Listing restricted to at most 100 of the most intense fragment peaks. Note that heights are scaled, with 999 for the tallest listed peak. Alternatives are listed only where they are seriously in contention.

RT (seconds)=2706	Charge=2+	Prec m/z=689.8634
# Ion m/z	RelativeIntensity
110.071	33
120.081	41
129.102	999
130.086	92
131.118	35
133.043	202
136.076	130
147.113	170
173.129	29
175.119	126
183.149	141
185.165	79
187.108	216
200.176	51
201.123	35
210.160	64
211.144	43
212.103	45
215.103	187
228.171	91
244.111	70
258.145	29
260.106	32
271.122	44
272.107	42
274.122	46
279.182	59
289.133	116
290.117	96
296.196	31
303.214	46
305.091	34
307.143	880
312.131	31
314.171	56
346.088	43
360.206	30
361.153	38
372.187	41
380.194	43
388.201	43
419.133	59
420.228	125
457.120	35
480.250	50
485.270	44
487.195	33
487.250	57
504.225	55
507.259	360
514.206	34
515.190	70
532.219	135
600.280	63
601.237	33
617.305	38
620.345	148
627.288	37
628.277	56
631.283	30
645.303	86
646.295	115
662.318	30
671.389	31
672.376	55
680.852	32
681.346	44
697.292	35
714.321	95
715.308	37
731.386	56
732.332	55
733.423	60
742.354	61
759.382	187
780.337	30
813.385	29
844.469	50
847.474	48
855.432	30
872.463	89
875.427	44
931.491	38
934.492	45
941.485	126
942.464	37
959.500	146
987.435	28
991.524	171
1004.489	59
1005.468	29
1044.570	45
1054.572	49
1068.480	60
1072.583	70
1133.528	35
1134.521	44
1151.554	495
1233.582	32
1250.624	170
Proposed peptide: KVC[+57.0215]GSNLLSIC[+57.0215]K (99%)
PTMs: carbamidomethylation on C3 and carbamidomethylation on C11
Calculated mass: 1377.7108 Da
Protein: Myelin proteolipid protein (PLP1, P60201)
Location: 218-229
Organism: Homo sapiens
Peak labels: 129.102 (y1-H2O), 130.086 (y1-NH3), 133.043 (immonium C(cam)), 147.113 (y1), 173.129 (internal LS-CO), 200.176 (a2), 201.123 (internal LS), 210.160 (b2-H2O), 211.144 (b2-NH3), 228.171 (b2), 260.106 (internal VC[+57.0215]), 274.122 (internal IC[+57.0215]), 289.133 (y2-H2O), 290.117 (y2-NH3), 305.091 (internal C[+57.0215]GS), 307.143 (y2), 360.206 (a3), 361.153 (internal SIC[+57.0215]), 372.187 (internal GSNL), 380.194 (b7++), 388.201 (b3), 419.133 (internal C[+57.0215]GSN), 420.228 (y3), 480.250 (b9++), 507.259 (y4), 617.305 (y11-NH3++), 620.345 (y5), 646.295 (b6), 680.852 (precursor-H2O++), 681.346 (precursor-NH3++), 731.386 (a7), 733.423 (y6), 742.354 (b7-NH3), 759.382 (b7), 844.469 (a8), 847.474 (y7), 855.432 (b8-NH3), 872.463 (b8), 941.485 (b9-H2O), 942.464 (b9-NH3), 959.500 (b9), 991.524 (y9), 1054.572 (b10-H2O), 1072.583 (b10), 1134.521 (y10-NH3), 1151.554 (y10), 1250.624 (y11)

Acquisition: Sample organism: Homo sapiens. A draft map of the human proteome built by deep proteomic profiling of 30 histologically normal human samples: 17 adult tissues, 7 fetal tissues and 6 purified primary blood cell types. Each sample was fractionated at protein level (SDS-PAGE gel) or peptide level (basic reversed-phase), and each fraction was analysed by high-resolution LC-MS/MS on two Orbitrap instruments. Sample conditions: clinical group: histologically normal; time: adult; material: spinal cord; extract: basic reversed-phase peptide fractionation; method: basic reversed-phase fractionation, LTQ Orbitrap Elite; fraction: 14. Tandem mass spectra were obtained by HCD.